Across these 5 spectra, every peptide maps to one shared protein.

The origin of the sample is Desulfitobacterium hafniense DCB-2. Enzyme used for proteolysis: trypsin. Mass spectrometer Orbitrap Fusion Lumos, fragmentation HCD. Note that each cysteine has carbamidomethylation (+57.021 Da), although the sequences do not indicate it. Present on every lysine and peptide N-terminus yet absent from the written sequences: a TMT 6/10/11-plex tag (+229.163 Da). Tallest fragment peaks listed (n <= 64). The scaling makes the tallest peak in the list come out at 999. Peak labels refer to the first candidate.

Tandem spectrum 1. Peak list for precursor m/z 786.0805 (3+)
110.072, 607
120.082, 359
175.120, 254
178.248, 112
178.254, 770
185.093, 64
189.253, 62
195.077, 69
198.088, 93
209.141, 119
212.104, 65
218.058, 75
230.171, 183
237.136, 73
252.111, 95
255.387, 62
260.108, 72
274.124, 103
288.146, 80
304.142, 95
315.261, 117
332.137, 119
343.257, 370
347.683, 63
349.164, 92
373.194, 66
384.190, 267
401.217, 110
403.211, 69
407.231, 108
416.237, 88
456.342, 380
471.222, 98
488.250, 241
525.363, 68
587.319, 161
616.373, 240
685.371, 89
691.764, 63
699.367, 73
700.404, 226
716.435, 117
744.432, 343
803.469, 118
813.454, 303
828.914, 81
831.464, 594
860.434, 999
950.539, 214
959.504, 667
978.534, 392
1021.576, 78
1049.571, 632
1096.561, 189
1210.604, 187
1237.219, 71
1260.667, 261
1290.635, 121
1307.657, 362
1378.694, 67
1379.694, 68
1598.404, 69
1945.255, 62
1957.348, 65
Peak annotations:
y7: 860.434
y8: 959.504
b7: 1049.571
Imm-H: 110.072
b5: 831.464
b6: 978.534
b2: 456.342
b1: 343.257
y11: 1307.657
Imm-F: 120.082
b4: 744.432
b5-H2O: 813.454
y3-NH3: 384.190
b9: 1260.667
y1: 175.120
y4: 488.250
b3: 616.373
y6: 700.404
a6: 950.539
y9: 1096.561
y10: 1210.604
whole tag: 230.171
y5: 587.319
y11-NH3: 1290.635
HV-CO internal: 209.141
a5: 803.469
a4: 716.435
a1: 315.261
y3: 401.217
LC internal: 274.124
y4-NH3: 471.222
NH internal: 252.111
PNH internal: 349.164
b12++: 828.914
a7: 1021.576
HV internal: 237.136
b10++: 699.367
VC internal: 260.108
y12 iso1: 1379.694
y12: 1378.694
VCI internal: 373.194
PN internal: 212.104
SP internal: 185.093
Candidate: LLCQSFAPNHVCIVSPER
Confidence: 0.99

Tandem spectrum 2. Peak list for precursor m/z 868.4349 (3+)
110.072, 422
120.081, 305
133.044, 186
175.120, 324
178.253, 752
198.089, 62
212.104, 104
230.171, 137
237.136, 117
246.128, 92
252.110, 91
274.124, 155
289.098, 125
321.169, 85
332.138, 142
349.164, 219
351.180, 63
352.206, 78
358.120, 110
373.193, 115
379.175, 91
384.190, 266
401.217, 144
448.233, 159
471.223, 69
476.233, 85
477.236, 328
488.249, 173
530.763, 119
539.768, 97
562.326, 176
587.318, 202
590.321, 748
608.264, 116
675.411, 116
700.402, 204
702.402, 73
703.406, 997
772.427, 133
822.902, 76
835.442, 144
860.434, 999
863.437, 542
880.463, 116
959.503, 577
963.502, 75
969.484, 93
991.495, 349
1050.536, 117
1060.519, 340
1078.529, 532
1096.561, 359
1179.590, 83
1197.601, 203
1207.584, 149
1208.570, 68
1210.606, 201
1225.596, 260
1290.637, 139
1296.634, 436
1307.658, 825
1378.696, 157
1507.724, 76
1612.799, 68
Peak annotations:
y7: 860.434
b4: 703.406
y11: 1307.658
b3: 590.321
y8: 959.503
b5: 863.437
b7: 1078.529
b9: 1296.634
Imm-H: 110.072
y9: 1096.561
b6: 991.495
b7-H2O: 1060.519
b2: 477.236
y1: 175.120
Imm-F: 120.081
y3-NH3: 384.190
b8: 1225.596
PNH internal: 349.164
y6: 700.402
a8: 1197.601
y5: 587.318
y10: 1210.606
Imm-C(cam): 133.044
a3: 562.326
y4: 488.249
PNHV internal: 448.233
y12: 1378.696
CL internal: 274.124
b8-H2O: 1207.584
y3: 401.217
a5: 835.442
y11-NH3: 1290.637
whole tag: 230.171
CQ internal: 289.098
HV internal: 237.136
a7: 1050.536
a4: 675.411
PNHVC internal: 608.264
VCI internal: 373.193
PN internal: 212.104
CL-CO internal: 246.128
NH internal: 252.110
b11: 1507.724
b12++: 822.902
a6: 963.502
y4-NH3: 471.223
b8-NH3: 1208.570
y14: 1612.799
NHV internal: 351.180
Candidate: SCLLCQSFAPNHVCIVSPER
Confidence: 0.99

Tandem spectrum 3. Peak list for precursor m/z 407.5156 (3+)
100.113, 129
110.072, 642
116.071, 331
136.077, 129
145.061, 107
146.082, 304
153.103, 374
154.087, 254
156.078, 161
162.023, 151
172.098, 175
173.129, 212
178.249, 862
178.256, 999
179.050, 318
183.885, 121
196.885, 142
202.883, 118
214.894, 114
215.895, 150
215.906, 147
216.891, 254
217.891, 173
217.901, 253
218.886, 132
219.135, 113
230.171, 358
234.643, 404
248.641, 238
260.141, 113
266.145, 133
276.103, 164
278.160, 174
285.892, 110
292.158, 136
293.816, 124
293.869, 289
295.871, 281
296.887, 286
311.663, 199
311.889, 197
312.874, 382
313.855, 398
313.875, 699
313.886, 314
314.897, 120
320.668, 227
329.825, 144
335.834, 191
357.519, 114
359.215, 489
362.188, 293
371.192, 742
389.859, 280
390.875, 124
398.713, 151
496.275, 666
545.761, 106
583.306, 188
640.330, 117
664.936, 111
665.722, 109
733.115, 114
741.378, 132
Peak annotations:
b2: 496.275
Imm-H: 110.072
b1: 359.215
whole tag: 230.171
b2++: 248.641
b4++: 320.668
b4-H2O++: 311.663
b3: 583.306
b3++: 292.158
b4: 640.330
Candidate: EHSGM[Oxidation]TPCG
Confidence: 0.85

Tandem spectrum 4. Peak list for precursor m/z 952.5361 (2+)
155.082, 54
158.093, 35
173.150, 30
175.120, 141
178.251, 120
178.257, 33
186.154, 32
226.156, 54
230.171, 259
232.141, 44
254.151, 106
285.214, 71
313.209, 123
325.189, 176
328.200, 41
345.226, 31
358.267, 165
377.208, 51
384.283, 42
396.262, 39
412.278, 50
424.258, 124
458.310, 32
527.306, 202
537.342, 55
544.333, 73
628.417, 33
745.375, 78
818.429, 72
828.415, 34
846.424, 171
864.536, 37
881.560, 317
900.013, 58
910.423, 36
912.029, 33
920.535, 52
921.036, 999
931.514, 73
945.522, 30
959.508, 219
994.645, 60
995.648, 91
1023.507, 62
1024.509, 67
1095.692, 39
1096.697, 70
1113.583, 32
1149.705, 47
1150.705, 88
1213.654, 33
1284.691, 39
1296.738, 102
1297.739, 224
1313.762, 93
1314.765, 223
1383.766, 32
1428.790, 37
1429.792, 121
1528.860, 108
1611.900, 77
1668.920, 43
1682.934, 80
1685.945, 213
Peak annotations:
y9: 881.560
whole tag: 230.171
b6-CH4SO: 959.508
b3-CH4SO: 527.306
b5-CH4SO: 846.424
y1: 175.120
y12-NH3: 1296.738
y12: 1313.762
b4-CH4SO: 745.375
b6 iso1: 1024.509
b6: 1023.507
y10: 994.645
precursor-CH4SO++: 920.535
b1: 377.208
b2-CH4SO: 412.278
y2: 232.141
y3-NH3: 328.200
y11: 1095.692
y9-NH3: 864.536
y13: 1428.790
b5: 910.423
y1-NH3: 158.093
y6: 628.417
y4: 458.310
b8-CH4SO: 1113.583
y3: 345.226
Candidate: M[Oxidation]VDW[Dioxidation]TIPGVAVILGR
Confidence: 0.90

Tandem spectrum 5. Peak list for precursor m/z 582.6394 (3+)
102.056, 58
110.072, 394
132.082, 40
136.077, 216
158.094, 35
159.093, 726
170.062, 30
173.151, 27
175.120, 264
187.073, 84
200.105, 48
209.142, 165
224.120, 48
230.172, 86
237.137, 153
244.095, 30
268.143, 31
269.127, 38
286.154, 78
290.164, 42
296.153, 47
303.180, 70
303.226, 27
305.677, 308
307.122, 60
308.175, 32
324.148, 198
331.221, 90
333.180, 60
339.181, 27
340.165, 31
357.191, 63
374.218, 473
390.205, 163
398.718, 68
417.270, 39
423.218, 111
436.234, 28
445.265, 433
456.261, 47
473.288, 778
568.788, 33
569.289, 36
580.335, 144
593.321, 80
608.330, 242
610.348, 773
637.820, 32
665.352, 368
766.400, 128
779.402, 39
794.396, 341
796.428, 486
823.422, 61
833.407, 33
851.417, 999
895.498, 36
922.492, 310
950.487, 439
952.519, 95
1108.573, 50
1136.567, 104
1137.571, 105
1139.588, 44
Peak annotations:
b6: 851.417
y4: 473.288
y5: 610.348
Imm-W: 159.093
y6: 796.428
y3: 374.218
b7: 950.487
b2: 445.265
Imm-H: 110.072
b4: 665.352
b5: 794.396
a7: 922.492
y5++: 305.677
y1: 175.120
b3: 608.330
Imm-Y: 136.077
WH internal: 324.148
HV-CO internal: 209.142
y6-NH3++: 390.205
HV internal: 237.137
a3: 580.335
a5: 766.400
VWH internal: 423.218
b8 iso1: 1137.571
b8: 1136.567
y8: 952.519
b1: 331.221
whole tag: 230.172
GE internal: 187.073
y5-NH3: 593.321
y2-NH3: 286.154
y2: 303.180
y6++: 398.718
y3-NH3: 357.191
a6: 823.422
Imm-E: 102.056
a8: 1108.573
AQ internal: 200.105
y4-NH3: 456.261
WH-CO internal: 296.153
y6-NH3: 779.402
a2: 417.270
y7: 895.498
y1-NH3: 158.094
b6-H2O: 833.407
HVA internal: 308.175
GEG internal: 244.095
HVAQ internal: 436.234
a1: 303.226
Candidate: TNYGEGVWHVAQR
Confidence: 0.99

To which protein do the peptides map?
CO-methylating acetyl-CoA synthase (Dhaf_2797, B8FXA2).

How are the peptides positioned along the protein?
MVDWTIPGVAVILGR (145-159), TNYGEGVWHVAQR (408-420), SCLLCQSFAPNHVCIVSPER (502-521), LLCQSFAPNHVCIVSPER (504-521), EHSGMTPCG (614-622).

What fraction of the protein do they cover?
57 out of 726 residues (8%).